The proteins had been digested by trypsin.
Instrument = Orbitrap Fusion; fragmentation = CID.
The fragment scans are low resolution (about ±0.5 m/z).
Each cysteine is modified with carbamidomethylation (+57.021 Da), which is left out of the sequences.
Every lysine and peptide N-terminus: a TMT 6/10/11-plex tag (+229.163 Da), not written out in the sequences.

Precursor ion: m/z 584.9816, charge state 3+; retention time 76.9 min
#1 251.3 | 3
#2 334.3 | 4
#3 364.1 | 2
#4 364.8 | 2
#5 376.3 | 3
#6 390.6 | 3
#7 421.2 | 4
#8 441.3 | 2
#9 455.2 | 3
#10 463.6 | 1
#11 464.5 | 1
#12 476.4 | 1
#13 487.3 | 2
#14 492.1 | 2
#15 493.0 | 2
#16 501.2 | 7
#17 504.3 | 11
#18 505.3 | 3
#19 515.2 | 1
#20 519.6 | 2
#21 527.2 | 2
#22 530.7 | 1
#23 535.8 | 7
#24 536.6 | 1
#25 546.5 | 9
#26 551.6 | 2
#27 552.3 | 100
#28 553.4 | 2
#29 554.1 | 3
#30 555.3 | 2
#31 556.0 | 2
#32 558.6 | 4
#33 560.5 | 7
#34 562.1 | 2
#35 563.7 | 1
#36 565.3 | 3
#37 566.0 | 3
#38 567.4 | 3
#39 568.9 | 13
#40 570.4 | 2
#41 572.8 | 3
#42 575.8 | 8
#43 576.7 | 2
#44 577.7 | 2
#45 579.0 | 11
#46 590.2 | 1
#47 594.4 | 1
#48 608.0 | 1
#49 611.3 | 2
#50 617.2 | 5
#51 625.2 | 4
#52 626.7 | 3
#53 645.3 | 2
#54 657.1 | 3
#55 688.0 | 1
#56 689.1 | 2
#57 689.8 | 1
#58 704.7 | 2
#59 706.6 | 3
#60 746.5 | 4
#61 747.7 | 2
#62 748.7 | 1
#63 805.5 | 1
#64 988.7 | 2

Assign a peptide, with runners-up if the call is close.
RDPS(ph)LEEIQK [99%]

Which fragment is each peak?
251.3 → b2^2
334.3 → b4-H3PO4^2
376.3 → y1
390.6 → b5-H3PO4^2
455.2 → b6-H3PO4^2
487.3 → y2-NH3
501.2 → b2
504.3 → y2
505.3 → y2 M+1
519.6 → b7-H3PO4^2
552.3 → p-H3PO4^3
568.9 → b7^2
570.4 → a3
625.2 → b8^2
626.7 → y8^2
746.5 → y4

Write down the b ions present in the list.
b2, b7 and b8.

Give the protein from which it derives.
Stathmin-4 (Stmn4, P63042), residues 87 to 96.